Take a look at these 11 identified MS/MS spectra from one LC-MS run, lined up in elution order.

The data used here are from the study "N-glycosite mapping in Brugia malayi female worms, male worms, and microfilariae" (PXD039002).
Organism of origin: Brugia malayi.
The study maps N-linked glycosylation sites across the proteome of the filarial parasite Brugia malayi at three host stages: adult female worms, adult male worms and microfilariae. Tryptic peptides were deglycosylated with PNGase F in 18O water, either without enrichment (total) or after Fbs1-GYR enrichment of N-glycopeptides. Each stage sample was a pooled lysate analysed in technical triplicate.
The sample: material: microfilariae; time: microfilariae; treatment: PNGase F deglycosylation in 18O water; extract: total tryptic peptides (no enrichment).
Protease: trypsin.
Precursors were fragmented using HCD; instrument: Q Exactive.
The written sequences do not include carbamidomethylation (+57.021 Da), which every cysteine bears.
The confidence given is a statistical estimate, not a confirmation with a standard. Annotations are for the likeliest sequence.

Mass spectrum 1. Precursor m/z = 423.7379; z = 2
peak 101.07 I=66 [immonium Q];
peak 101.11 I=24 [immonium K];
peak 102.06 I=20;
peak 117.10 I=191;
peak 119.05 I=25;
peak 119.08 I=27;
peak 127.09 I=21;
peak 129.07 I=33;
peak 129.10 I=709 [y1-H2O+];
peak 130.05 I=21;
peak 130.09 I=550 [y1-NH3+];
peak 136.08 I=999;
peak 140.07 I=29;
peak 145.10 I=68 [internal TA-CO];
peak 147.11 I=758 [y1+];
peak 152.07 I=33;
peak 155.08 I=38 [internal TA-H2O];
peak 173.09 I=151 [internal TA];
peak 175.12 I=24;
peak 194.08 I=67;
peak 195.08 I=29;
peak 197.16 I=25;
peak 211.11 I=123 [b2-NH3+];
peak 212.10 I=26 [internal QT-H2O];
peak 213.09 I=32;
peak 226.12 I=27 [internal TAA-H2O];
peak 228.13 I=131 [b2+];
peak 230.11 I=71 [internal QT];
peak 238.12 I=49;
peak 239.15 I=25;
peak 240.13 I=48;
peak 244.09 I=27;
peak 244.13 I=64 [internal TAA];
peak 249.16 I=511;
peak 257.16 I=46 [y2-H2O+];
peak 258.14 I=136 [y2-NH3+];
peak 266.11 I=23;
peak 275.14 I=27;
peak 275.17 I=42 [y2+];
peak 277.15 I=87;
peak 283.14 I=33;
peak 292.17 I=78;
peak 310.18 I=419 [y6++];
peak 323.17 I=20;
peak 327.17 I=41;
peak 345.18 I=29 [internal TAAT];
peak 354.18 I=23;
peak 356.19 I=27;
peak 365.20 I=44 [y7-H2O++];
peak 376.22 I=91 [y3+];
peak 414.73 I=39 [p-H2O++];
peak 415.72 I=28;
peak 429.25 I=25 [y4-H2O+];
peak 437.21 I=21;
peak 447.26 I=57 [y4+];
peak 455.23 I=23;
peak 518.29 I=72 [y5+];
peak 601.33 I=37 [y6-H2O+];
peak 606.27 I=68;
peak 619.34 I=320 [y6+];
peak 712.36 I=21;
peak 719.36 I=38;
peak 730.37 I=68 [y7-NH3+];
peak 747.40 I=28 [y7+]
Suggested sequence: VQTAATQK
Confidence in the match: high

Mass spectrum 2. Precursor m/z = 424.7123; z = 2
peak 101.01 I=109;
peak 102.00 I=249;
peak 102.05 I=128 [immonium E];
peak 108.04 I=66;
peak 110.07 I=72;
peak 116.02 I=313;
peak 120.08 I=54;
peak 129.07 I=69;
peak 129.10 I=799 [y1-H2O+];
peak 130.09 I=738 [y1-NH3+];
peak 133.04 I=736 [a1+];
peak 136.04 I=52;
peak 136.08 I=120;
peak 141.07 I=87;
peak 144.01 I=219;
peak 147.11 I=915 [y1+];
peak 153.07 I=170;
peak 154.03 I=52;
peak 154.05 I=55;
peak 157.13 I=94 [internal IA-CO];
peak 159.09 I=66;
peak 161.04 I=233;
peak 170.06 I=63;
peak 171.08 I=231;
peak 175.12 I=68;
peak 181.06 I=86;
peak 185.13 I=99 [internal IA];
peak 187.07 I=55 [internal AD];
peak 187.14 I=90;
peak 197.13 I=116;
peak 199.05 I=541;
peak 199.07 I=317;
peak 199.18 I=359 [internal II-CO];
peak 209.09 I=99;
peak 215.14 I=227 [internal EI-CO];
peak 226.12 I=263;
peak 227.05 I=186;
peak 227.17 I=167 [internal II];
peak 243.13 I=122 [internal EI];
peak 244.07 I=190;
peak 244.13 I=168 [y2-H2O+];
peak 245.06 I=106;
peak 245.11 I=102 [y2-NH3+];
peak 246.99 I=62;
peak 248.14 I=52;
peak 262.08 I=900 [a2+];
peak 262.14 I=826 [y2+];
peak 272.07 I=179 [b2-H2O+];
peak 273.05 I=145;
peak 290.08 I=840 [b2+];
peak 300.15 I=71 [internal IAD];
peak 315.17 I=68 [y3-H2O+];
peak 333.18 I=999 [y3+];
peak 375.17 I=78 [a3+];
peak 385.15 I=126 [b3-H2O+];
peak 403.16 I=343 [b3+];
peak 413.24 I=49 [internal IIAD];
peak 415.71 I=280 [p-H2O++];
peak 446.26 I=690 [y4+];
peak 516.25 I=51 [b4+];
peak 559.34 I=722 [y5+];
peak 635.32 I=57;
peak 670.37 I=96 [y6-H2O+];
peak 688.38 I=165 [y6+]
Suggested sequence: CEIIADK
Confidence in the match: high

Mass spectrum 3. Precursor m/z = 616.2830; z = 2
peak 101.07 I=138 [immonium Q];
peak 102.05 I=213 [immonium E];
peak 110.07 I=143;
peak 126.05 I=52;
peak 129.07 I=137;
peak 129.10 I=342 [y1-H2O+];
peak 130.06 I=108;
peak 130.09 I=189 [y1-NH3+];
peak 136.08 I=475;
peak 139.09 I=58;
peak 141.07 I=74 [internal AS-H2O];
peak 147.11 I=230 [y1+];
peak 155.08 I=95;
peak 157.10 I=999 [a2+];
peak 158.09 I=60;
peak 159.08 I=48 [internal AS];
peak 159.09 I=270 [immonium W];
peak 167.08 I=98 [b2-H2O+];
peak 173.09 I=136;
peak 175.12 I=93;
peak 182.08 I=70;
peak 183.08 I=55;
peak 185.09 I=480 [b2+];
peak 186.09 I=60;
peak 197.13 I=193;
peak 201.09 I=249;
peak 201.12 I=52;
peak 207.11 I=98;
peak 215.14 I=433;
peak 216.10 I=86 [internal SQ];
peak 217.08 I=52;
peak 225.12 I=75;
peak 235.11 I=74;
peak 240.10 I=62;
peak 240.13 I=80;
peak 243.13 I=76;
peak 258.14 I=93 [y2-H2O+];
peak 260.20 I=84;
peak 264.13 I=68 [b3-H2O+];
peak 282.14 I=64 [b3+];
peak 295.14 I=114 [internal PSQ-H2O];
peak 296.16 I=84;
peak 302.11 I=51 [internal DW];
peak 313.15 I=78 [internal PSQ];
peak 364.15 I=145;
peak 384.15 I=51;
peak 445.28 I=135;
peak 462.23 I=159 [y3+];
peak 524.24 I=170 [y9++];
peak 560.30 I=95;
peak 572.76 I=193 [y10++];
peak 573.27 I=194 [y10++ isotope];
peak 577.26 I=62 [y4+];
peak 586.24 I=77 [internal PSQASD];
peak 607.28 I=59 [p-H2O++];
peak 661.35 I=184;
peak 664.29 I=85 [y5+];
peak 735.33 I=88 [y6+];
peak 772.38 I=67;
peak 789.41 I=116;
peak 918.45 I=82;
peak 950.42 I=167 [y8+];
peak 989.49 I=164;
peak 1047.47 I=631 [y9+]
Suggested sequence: SPPSQASDWEK
Confidence in the match: high

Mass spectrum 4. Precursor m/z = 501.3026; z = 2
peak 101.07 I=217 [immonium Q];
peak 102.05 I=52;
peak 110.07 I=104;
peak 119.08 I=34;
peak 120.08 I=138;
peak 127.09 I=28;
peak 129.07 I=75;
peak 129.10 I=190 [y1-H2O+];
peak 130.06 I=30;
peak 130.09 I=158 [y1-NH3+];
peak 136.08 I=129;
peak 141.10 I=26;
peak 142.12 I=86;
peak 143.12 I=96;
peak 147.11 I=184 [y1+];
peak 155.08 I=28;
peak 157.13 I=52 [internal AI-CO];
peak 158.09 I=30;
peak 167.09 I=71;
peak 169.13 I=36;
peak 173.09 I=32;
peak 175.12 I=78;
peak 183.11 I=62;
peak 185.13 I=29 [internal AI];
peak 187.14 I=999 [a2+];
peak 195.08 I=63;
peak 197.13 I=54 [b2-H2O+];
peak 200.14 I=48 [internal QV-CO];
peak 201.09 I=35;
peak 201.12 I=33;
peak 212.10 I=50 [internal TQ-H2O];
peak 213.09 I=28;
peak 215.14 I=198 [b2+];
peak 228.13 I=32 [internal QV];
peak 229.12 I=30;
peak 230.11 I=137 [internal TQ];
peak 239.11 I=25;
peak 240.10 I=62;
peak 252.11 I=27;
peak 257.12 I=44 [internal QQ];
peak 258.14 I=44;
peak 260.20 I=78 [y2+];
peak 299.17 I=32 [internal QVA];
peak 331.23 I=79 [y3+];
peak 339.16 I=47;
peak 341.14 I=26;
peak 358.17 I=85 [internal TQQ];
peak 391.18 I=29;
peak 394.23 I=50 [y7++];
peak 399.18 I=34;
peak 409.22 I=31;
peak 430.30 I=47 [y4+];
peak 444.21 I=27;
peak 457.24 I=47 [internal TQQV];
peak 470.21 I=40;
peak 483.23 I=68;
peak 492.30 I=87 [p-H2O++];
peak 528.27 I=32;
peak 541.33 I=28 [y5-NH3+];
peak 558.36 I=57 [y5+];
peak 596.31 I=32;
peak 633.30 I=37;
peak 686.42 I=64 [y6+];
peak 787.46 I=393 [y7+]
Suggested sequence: TLTQQVAIK
Confidence in the match: high

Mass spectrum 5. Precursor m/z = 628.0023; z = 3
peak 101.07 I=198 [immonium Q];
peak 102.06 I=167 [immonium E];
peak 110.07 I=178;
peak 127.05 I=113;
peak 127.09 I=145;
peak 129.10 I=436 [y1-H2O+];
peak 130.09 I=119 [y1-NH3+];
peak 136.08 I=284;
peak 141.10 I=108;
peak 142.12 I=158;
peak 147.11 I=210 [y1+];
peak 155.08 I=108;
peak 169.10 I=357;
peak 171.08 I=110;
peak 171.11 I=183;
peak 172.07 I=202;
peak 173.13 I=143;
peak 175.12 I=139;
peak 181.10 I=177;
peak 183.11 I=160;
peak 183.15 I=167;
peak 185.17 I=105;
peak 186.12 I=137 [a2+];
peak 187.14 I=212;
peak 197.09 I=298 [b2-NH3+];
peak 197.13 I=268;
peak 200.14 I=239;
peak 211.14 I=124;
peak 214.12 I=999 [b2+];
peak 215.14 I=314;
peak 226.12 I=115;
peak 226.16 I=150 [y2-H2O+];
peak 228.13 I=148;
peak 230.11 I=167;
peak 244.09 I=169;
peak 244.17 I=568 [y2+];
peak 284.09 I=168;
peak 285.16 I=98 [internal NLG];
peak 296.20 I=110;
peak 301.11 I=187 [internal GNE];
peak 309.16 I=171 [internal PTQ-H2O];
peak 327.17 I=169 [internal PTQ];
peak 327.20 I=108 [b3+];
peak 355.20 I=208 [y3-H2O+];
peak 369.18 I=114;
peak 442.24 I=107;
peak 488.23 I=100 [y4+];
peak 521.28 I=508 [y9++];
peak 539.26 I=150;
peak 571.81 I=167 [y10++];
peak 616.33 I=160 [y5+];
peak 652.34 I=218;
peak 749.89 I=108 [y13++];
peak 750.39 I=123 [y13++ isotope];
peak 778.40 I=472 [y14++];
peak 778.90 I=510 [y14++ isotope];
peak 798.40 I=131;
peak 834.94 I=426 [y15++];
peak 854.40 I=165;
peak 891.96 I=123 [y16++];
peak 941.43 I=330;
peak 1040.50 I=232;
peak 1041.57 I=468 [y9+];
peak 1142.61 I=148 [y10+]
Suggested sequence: VNLGNELTPTQVKDEPK
Confidence in the match: high

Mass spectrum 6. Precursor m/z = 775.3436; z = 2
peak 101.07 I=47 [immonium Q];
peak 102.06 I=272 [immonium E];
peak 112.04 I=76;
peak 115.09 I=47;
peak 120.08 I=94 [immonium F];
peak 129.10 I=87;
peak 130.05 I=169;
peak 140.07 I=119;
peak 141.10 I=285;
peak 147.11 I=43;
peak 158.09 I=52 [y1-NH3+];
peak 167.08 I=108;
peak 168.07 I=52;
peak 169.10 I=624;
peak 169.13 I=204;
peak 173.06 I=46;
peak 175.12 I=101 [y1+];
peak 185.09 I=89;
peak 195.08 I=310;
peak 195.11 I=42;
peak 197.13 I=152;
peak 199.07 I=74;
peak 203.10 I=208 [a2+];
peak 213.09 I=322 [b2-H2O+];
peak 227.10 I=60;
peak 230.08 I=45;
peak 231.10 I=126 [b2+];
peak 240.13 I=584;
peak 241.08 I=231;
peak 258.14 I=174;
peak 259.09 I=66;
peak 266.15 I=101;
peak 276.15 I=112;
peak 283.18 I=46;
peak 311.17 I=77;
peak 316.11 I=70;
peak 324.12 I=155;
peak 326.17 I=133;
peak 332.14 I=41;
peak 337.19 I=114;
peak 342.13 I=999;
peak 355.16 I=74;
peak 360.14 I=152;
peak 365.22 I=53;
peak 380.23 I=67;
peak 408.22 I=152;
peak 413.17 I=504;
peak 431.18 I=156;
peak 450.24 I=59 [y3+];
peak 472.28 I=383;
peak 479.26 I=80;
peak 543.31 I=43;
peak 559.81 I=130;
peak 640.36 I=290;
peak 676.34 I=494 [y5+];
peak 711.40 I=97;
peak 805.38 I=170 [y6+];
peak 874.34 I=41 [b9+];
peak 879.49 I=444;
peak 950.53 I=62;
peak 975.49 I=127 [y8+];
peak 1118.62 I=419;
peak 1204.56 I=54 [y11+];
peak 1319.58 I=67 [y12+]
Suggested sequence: TEDGGDGLEPEQFR
Confidence in the match: high

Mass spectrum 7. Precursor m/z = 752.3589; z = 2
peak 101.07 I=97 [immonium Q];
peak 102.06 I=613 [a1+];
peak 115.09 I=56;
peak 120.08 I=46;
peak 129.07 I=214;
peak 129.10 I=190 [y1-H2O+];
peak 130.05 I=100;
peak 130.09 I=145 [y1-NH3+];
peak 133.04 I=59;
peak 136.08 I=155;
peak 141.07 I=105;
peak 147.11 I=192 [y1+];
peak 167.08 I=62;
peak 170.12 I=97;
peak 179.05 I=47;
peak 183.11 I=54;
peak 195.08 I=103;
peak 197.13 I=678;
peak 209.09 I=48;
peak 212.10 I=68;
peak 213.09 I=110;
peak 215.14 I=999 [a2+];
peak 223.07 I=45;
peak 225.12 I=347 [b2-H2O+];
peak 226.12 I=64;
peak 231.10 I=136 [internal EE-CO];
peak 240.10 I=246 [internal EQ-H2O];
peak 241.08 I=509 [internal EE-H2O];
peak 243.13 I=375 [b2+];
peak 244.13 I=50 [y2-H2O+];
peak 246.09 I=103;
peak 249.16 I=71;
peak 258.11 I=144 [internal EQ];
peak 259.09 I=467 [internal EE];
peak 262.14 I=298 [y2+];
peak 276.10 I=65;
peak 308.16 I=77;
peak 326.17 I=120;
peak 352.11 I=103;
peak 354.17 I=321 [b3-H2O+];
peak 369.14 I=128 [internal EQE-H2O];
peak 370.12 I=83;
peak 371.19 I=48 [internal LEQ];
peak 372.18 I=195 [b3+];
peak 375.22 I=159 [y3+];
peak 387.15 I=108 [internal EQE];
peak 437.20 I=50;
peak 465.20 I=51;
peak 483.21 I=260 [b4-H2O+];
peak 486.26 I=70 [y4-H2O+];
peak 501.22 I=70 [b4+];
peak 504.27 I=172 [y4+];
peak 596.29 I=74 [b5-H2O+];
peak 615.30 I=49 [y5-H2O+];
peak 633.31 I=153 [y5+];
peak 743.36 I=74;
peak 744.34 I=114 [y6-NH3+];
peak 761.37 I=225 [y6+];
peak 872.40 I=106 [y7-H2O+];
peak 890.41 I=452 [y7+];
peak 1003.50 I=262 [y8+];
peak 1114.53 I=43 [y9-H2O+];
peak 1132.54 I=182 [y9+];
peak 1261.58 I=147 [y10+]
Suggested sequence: ELEELEQEELDK
Confidence in the match: high

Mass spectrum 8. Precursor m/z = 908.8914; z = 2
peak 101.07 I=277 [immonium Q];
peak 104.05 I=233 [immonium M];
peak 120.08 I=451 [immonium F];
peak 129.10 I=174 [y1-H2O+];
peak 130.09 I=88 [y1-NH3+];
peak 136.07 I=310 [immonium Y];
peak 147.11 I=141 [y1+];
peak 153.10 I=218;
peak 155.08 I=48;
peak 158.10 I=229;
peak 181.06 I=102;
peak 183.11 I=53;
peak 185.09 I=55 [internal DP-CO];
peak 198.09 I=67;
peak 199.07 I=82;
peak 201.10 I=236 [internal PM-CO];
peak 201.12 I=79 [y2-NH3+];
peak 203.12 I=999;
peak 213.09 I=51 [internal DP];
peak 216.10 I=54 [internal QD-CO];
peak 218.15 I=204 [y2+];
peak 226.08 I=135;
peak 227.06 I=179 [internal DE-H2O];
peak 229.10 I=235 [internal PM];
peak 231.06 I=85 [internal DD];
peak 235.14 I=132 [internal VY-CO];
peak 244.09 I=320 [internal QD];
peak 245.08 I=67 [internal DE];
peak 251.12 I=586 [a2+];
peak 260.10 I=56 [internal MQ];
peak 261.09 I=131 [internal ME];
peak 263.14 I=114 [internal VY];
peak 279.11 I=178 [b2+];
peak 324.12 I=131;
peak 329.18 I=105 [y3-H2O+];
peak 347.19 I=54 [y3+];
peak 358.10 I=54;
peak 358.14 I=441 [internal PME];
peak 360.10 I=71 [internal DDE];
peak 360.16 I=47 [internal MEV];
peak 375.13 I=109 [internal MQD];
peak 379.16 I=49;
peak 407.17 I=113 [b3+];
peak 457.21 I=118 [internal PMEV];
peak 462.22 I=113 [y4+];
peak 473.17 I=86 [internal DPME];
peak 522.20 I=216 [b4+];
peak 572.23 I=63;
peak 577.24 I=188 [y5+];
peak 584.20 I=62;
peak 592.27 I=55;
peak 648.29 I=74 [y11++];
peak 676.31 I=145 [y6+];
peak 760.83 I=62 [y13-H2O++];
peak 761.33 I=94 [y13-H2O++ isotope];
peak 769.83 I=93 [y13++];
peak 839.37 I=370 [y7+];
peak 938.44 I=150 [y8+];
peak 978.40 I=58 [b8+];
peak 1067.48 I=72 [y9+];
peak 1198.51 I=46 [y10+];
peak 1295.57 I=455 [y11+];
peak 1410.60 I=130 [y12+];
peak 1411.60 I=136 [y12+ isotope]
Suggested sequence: FMQDPMEVYVDDEAK
Confidence in the match: high

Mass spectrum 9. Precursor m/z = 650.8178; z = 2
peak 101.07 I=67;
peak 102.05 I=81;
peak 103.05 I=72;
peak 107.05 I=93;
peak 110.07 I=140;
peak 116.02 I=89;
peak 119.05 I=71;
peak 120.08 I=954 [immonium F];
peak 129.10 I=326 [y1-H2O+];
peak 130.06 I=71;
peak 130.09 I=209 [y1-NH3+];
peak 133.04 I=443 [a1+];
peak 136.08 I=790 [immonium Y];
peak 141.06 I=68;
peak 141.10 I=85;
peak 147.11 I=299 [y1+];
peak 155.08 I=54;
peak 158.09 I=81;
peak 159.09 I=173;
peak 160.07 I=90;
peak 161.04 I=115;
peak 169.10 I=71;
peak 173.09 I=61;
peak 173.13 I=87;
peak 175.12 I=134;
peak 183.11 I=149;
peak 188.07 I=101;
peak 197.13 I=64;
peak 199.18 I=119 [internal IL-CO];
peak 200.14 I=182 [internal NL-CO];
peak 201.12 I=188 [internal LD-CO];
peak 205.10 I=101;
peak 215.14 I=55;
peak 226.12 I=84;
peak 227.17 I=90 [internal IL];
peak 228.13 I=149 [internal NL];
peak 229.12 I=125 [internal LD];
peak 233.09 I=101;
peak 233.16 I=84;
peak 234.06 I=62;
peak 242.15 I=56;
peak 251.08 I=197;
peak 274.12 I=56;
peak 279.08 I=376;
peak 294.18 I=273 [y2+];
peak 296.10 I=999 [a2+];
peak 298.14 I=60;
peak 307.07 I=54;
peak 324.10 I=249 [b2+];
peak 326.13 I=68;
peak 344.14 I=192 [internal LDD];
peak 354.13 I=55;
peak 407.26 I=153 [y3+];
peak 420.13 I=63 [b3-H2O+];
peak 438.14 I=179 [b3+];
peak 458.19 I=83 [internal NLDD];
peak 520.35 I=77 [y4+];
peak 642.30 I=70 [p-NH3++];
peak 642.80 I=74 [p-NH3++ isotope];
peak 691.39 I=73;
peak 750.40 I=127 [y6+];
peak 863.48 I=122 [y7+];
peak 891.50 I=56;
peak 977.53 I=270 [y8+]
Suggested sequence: CYNLDDILFK
Confidence in the match: high

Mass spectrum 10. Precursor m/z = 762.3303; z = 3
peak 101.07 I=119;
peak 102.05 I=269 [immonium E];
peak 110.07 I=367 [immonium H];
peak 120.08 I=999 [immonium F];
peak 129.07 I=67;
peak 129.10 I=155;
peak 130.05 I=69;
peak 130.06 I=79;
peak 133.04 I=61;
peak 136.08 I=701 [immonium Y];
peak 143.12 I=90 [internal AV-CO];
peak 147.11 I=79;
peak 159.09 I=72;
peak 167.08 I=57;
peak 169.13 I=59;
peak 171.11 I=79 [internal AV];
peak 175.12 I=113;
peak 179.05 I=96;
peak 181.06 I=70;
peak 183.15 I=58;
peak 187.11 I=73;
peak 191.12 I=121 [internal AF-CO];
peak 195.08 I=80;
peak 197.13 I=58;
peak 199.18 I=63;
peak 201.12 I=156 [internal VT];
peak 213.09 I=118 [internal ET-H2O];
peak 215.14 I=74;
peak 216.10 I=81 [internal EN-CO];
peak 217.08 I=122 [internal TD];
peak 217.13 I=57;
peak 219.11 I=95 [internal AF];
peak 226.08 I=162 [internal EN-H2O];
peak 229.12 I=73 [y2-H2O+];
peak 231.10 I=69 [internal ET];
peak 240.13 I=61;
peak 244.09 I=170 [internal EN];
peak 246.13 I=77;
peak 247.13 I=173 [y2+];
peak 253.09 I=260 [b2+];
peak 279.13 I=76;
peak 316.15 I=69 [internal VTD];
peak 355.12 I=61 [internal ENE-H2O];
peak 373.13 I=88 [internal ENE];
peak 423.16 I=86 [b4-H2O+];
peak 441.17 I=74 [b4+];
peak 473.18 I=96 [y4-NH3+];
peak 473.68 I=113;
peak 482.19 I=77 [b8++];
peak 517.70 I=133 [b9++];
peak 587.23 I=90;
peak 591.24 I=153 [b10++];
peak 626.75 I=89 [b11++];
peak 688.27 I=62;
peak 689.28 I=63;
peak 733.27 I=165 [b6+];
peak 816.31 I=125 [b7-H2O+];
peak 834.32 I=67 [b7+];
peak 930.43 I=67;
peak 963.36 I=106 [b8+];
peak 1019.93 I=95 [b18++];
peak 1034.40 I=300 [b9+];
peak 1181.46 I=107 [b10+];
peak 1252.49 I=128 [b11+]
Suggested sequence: HDSTYETEAFAVTDVENELD
Confidence in the match: fairly high

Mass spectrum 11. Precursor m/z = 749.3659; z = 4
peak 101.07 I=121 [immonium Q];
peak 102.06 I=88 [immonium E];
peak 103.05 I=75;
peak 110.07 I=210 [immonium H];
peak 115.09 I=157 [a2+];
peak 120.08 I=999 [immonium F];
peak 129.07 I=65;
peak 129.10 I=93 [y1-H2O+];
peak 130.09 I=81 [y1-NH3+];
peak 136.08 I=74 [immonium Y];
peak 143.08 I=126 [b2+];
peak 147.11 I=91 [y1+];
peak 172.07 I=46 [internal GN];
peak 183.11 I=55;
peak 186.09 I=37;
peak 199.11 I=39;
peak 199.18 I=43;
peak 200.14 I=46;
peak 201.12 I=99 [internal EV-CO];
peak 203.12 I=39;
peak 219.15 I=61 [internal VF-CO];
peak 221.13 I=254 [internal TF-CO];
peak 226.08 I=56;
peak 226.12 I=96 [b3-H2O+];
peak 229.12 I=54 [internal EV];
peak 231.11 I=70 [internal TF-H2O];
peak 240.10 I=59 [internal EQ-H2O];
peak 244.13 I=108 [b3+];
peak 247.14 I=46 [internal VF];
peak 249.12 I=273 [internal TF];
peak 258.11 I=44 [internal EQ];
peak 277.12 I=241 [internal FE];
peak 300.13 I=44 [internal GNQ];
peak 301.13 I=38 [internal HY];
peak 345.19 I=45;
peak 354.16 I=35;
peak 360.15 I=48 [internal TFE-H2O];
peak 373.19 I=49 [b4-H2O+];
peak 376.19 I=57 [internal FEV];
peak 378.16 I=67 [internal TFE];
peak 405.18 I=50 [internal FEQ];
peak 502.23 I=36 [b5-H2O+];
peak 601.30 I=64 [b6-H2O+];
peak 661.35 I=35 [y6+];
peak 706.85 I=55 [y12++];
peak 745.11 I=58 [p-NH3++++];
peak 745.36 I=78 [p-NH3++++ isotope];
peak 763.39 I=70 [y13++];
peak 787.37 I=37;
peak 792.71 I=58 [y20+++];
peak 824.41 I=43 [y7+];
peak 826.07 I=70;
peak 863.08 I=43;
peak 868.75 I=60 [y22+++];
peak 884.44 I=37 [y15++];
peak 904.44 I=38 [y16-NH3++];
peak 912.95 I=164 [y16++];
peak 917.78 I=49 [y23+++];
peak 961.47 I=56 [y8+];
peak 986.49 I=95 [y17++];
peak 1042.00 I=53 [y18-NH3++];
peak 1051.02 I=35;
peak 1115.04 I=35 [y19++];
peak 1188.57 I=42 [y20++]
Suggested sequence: AATFEVFEQFGNQLLNSHHYASENIK
Confidence in the match: high